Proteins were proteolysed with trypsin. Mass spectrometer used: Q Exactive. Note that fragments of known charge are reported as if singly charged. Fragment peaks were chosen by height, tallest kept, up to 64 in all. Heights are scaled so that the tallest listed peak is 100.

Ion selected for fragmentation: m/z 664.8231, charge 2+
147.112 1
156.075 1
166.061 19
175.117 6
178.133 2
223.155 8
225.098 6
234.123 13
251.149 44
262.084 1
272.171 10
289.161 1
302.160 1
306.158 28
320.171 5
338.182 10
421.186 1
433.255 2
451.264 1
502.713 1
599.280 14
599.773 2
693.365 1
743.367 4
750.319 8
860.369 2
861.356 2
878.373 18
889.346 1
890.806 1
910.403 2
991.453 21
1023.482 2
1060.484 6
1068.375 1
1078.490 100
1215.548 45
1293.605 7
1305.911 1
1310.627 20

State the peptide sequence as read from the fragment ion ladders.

For the precursor at m/z 664.8231 in charge state 2+, the neutral mass is 1327.632 Da.

y series, read from the C-terminus, beginning at water plus a proton (19.018):
y1 175.117: +156.099 = R
y2 306.158: +131.041 = M
y3 421.186: +115.028 = D
y 750.319: +329.133 = a gap, left open
y 878.373: +128.054 = Q
y 991.453: +113.080 = L/I
y 1078.490: +87.037 = S
y 1215.548: +137.058 = H
From the end of the y ladder to the whole peptide (MH+): 113.09 = L/I

We read the b series from the N-terminus, starting from a proton (1.007):
b2 251.149: +250.142 = tentatively H + L/I, order unknown
b3 338.182: +87.033 = S
b4 451.264: +113.082 = L/I
b6 693.365: +242.101 = tentatively N + Q, order unknown
b 1023.482: +330.117 = a gap, left open
The whole peptide (MH+ - H2O) lies 287.15 above the last b ion, matching tentatively M + R, or T + W, order unknown

b 693.365 plus y 750.319 differs from the neutral mass plus two protons by 114.04 = N
b 693.365 plus y 421.186 differs from the neutral mass plus two protons by 215.10 = tentatively N + T, or Q + S, order unknown

The steps fix LHSLQN<gap 215.10>DMR, where a mass stands for residues that they leave open. L = Leu or Ile.

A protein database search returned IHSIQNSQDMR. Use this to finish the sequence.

215.10 Da is SQ, whose residues add up to 215.091.
Peptide mass: 1327.630 Da (calculated).

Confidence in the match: secure
Marked peaks: 175.117 (y1), 306.158 (y2), 421.186 (y3), 750.319 (y6), 878.373 (y7), 991.453 (y8), 1078.490 (y9), 1215.548 (y10), 251.149 (b2), 338.182 (b3), 451.264 (b4), 693.365 (b6), 1023.482 (b9), 860.369 (y7-H2O), 861.356 (y7-NH3), 1060.484 (y9-H2O), 320.171 (b3-H2O), 433.255 (b4-H2O), 223.155 (a2), 225.098 (internal HS)